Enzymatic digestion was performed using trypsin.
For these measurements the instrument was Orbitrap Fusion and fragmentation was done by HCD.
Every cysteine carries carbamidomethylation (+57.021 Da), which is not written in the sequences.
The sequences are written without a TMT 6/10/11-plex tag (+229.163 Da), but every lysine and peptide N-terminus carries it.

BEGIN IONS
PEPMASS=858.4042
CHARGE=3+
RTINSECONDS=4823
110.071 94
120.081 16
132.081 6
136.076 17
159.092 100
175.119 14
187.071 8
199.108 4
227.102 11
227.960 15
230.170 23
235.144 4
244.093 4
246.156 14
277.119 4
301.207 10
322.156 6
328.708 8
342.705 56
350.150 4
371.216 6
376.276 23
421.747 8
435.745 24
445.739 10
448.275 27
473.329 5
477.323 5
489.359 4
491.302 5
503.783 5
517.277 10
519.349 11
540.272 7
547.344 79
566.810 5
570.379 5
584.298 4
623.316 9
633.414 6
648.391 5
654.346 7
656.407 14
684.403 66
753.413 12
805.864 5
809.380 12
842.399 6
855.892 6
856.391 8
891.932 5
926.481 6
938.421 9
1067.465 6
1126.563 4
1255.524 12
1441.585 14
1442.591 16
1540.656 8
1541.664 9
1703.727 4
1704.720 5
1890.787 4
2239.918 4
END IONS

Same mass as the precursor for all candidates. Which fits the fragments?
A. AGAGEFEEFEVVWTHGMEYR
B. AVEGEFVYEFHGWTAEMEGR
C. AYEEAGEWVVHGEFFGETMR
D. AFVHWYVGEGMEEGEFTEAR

Which one? D, AFVHWYVGEGMEEGEFTEAR.

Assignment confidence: 99%
Annotated peaks:
m/z 110.07: imm. H
m/z 120.08: imm. F
m/z 136.08: imm. Y
m/z 159.09: imm. W
m/z 175.12: y1
m/z 187.07: internal GE
m/z 230.17: cleaved tag
m/z 244.09: internal GEG
m/z 246.16: y2
m/z 277.12: internal EF
m/z 301.21: b1
m/z 322.16: internal WY-CO
m/z 342.71: b4^2+
m/z 350.15: internal WY
m/z 435.75: b5^2+
m/z 448.28: b2
m/z 517.28: b6^2+
m/z 519.35: a3
m/z 547.34: b3
m/z 566.81: b7^2+
m/z 623.32: y5
m/z 656.41: a4
m/z 684.40: b4
m/z 809.38: y7
m/z 938.42: y8
m/z 1067.47: y9
m/z 1255.52: y11
m/z 1441.59: y13
m/z 1442.59: y13 iso1
m/z 1540.66: y14
m/z 1541.66: y14 iso1
m/z 1703.73: y15
m/z 1704.72: y15 iso1